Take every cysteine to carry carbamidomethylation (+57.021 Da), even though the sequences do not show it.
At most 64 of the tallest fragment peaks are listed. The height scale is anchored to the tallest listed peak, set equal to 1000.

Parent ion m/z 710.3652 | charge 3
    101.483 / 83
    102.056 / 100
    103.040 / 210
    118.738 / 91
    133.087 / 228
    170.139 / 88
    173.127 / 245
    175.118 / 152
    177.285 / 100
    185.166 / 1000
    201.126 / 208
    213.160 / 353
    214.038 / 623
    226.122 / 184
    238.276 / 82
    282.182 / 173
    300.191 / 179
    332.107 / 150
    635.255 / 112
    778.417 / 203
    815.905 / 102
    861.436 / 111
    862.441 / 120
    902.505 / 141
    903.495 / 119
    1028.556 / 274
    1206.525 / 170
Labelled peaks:
175.118 y_1
778.417 y_7
1028.556 y_9
213.160 b_2
300.191 b_3
282.182 b_3-H2O
185.166 a_2
Ranked matches:
1) LVSIVDDCAQHLGQAAYLR, 90%
Explained intensity: 42% | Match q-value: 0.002 | Precursor neutral mass: 2128.074 Da

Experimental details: Taxon: Mycobacterium tuberculosis. Digestion of the proteins employed trypsin. Mass spectrometer: Q Exactive.